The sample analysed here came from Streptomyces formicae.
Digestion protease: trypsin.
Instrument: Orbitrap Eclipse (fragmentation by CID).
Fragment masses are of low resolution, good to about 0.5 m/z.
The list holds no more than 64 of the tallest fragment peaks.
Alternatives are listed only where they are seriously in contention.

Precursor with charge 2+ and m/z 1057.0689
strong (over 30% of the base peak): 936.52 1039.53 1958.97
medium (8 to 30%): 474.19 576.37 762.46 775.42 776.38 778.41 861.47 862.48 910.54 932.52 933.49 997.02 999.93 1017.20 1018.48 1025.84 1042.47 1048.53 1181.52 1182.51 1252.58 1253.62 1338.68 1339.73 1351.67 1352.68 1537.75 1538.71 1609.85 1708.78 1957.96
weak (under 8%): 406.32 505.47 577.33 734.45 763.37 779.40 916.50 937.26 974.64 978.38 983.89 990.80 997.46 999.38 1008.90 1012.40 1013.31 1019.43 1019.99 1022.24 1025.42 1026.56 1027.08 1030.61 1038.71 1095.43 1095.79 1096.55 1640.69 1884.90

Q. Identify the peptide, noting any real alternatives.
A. (tmtpro)-TVAWVAYGADSVDVLSR
Confidence: 99%

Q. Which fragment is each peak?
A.
- 474.19: y4
- 775.42: y7
- 1018.48: y10
- 1181.52: y11
- 1252.58: y12
- 1351.67: y13
- 1537.75: y14
- 406.32: b1
- 505.47: b2
- 576.37: b3
- 762.46: b4
- 861.47: b5
- 932.52: b6
- 1095.79: b7
- 1338.68: b10
- 734.45: a4
- 763.37: b4 isotope
- 1019.43: y10 isotope

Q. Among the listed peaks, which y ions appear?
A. y4, y7, y10, y11, y12, y13 and y14.